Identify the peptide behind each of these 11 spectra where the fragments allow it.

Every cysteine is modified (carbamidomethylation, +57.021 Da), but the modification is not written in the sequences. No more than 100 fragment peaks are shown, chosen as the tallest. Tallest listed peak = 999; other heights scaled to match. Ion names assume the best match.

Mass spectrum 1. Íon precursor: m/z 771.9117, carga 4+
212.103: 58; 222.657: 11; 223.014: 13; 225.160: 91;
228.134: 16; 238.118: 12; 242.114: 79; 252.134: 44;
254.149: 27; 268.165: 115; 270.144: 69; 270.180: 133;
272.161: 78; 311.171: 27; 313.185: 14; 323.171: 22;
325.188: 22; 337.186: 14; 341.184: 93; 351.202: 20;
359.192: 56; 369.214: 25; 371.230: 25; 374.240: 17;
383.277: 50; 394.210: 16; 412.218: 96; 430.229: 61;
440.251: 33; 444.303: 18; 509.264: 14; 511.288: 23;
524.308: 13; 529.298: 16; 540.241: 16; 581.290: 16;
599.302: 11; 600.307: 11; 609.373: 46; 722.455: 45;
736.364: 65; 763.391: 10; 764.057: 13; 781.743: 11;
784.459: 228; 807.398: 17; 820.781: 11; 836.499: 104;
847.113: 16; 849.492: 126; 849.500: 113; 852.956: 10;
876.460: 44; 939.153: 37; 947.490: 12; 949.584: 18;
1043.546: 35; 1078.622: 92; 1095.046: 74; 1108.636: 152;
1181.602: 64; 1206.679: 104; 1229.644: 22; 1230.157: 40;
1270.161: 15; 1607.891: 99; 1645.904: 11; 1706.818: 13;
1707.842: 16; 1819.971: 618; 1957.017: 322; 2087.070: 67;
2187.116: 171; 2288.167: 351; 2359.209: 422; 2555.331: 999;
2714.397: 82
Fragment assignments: -
Likeliest peptide: not identified

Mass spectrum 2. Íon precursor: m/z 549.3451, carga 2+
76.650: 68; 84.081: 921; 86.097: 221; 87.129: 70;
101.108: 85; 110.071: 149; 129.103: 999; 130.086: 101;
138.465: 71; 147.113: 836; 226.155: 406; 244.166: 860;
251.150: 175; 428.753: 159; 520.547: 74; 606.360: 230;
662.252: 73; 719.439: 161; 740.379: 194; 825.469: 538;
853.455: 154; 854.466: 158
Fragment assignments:
| m/z | ion |
|---|---|
| 147.113 | y1 |
| 606.360 | y5 |
| 719.439 | y6 |
| 428.753 | y7^2+ |
| 129.103 | y1-H2O |
| 130.086 | y1-NH3 |
| 101.108 | a1 |
| 84.081 | imm(K-NH3) |
| 86.097 | imm(L/I) |
| 110.071 | imm(H) |
Likeliest peptide: KLHIFVNVK (prob. 0.95)
Mods: none
Intensity explained: 58%
Backbone bonds with an ion: 4 of 8
Taxon: Nitrososphaera viennensis

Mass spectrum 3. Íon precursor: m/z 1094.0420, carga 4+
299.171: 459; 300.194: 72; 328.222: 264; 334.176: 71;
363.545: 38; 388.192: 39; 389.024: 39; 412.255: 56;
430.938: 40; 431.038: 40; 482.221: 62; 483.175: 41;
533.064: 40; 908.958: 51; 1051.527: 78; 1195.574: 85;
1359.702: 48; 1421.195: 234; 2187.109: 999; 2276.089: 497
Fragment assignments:
| m/z | ion |
|---|---|
| 2276.089 | y19 |
| 299.171 | b3 |
| 412.255 | b4 |
Likeliest peptide: QGILGSYSIADNKFAQYQIPQWPARDKPTDFNMSWATK (prob. 0.60)

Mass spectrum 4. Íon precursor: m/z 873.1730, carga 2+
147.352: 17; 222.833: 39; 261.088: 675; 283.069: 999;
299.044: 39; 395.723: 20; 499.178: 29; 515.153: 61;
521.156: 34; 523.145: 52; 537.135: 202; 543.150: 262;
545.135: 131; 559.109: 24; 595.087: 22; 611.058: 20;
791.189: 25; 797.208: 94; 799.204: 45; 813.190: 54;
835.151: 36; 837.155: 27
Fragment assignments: -
Likeliest peptide: none found

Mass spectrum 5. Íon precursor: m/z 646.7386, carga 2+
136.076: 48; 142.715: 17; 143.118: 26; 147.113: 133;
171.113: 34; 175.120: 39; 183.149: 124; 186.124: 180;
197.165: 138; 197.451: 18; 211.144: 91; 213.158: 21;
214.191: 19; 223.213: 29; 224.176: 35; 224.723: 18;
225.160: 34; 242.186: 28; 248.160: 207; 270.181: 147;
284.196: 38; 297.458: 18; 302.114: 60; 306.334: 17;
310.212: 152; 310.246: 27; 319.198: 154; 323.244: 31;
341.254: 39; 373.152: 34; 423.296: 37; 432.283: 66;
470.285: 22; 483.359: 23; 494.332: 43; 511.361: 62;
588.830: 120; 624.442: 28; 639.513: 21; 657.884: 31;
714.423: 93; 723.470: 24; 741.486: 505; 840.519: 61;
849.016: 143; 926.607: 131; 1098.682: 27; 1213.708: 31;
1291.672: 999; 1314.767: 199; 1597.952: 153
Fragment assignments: -
Likeliest peptide: unknown

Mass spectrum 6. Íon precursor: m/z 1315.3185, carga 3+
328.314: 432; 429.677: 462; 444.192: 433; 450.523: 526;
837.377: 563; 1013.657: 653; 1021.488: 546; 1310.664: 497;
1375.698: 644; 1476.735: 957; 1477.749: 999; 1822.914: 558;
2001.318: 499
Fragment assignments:
| m/z | ion |
|---|---|
| 837.377 | y7 |
| 1021.488 | y9 |
| 1375.698 | y13 |
| 1476.735 | y14 |
| 1477.749 | y14 M+1 |
Likeliest peptide: AFVSLKEYEGAGGALAGSLGSASCAITGPLSLASCIAACR (prob. 0.60)

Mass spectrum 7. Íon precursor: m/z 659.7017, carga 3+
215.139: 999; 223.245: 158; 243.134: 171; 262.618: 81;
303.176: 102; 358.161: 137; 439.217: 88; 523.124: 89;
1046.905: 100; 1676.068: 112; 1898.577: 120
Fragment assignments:
| m/z | ion |
|---|---|
| 243.134 | b2 |
| 215.139 | a2 |
| 358.161 | int. IED |
Likeliest peptide: EIIEDVLKTFGVGTSAIGK (prob. 0.35)

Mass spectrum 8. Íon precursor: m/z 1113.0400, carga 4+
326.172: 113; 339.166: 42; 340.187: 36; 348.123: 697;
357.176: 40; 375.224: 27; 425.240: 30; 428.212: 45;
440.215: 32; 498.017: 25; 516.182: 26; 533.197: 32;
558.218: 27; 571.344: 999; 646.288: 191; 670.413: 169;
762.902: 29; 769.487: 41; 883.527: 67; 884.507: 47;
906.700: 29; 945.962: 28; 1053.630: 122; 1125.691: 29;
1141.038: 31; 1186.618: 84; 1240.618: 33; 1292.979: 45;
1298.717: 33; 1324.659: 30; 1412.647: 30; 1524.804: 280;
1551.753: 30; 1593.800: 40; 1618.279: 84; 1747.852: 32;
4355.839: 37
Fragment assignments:
| m/z | ion |
|---|---|
| 375.224 | y3 |
| 571.344 | y5 |
| 670.413 | y6 |
| 769.487 | y7 |
| 883.527 | y8 |
| 1053.630 | y10 |
| 1298.717 | y12 |
| 1524.804 | y14 |
| 762.902 | y14^2+ |
| 1240.618 | y22^2+ |
| 348.123 | b3 |
| 646.288 | b6 |
| 558.218 | b5-NH3 |
| 326.172 | int. PVE |
| 339.166 | int. EIN-H2O |
| 357.176 | int. EIN |
| 425.240 | int. VPVE |
| 428.212 | int. EINA |
| 440.215 | int. PVNE |
Likeliest peptide: SMEINAPVNEVFTYFARPEHMADQFPENMGLNVVPVEVK (prob. 0.90)
Mods: none
Intensity explained: 81%
Backbone bonds with an ion: 11 of 38
Taxon: Nitrososphaera viennensis

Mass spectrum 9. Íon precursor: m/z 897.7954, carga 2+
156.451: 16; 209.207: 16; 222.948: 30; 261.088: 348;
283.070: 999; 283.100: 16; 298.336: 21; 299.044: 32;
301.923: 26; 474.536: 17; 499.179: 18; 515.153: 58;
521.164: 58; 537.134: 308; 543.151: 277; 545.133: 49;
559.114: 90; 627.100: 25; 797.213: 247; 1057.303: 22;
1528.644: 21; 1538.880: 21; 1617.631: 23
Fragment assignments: -
Likeliest peptide: not identified

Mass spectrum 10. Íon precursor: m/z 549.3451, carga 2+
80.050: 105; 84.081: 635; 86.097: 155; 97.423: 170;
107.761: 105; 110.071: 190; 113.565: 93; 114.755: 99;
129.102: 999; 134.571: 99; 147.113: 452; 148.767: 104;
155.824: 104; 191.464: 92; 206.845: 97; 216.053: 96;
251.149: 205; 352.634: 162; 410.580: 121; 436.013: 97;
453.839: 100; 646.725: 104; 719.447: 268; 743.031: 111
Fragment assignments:
| m/z | ion |
|---|---|
| 147.113 | y1 |
| 719.447 | y6 |
| 129.102 | y1-H2O |
| 84.081 | imm(K-NH3) |
| 86.097 | imm(L/I) |
| 110.071 | imm(H) |
Likeliest peptide: KLHIFVNVK (prob. 0.65)

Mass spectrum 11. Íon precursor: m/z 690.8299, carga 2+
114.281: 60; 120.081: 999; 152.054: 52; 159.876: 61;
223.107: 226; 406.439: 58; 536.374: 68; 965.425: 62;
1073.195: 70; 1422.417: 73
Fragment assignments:
| m/z | ion |
|---|---|
| 223.107 | y2 |
| 120.081 | imm(F) |
Likeliest peptide: EEEALEGLSSLFG (prob. 0.60)

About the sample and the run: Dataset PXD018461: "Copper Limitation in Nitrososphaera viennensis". In terms of species, the sample is from Nitrososphaera viennensis EN76. The protein sample was treated with trypsin for digestion. Mass spectrometer used: Q Exactive Plus. The software merged each recognised isotope cluster into one peak at charge 1.